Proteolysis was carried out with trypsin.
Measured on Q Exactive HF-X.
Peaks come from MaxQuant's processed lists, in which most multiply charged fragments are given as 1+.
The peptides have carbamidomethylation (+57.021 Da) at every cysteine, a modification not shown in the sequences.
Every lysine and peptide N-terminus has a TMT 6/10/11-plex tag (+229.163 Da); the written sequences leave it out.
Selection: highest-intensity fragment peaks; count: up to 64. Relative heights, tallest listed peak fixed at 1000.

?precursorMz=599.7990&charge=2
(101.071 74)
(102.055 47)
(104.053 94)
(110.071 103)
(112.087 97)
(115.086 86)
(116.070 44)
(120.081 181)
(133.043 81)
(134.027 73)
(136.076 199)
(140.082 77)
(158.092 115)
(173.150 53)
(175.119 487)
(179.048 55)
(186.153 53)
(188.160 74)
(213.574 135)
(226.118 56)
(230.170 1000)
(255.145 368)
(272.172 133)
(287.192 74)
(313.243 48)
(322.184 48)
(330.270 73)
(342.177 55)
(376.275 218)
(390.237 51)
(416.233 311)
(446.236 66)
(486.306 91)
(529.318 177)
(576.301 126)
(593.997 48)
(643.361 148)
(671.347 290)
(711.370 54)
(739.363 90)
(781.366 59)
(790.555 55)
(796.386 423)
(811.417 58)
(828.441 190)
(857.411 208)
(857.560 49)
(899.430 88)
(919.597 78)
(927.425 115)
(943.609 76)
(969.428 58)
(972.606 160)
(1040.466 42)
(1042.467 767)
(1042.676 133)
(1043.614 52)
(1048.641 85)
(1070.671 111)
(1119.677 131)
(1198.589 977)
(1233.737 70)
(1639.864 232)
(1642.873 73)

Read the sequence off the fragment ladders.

The precursor at m/z 599.7990 with charge 2+ has a neutral mass of 1197.583 Da.

The y ions, taken from the C-terminus, build up from water plus a proton (19.018):
y1 175.119: +156.101 = R
y2 272.172: +97.053 = P
y? 781.366: +509.194 = a gap that this step does not resolve
From the end of the y ladder to the whole peptide (MH+): 417.22 = possibly G + M, or S + T, after taking off the terminal +229.16

Here is the b series, read from the N-terminus and starting from a proton (1.007):
b1 287.192: +286.185 = G with the terminal +229.16
b? 576.301: +289.109 = a gap that this step does not resolve
b? 739.363: +163.062 = Y
b? 796.386: +57.023 = G
b? 927.425: +131.039 = M
Spacing between the final b ion and MH+ minus water: 253.16 = possibly P + R

b 287.192 plus y 781.366 differs from the neutral mass plus two protons by 131.04 = M
b 576.301 plus y 781.366 differs from the neutral mass plus two protons by 158.07 = possibly A + S, or G + T

Together the steps give GM(158.07 Da)YGMPR, with each open stretch written as its mass.

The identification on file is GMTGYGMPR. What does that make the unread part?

Gap 158.07 -> TG (158.069)
Its calculated mass is 1197.584 Da, and the precursor gives 1197.583.

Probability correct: 99%
Peak identities: 104.053 Imm-M, 112.087 Imm-R-NH3, 136.076 Imm-Y, 158.092 y1-NH3+, 175.119 y1+, 230.170 intact tag, 255.145 y2-NH3+, 272.172 y2+, 287.192 b1+, 390.237 a2+, 576.301 b4+, 711.370 a5+, 739.363 b5+, 781.366 y7+, 796.386 b6+, 899.430 a7+, 927.425 b7+, 1198.589 precursor+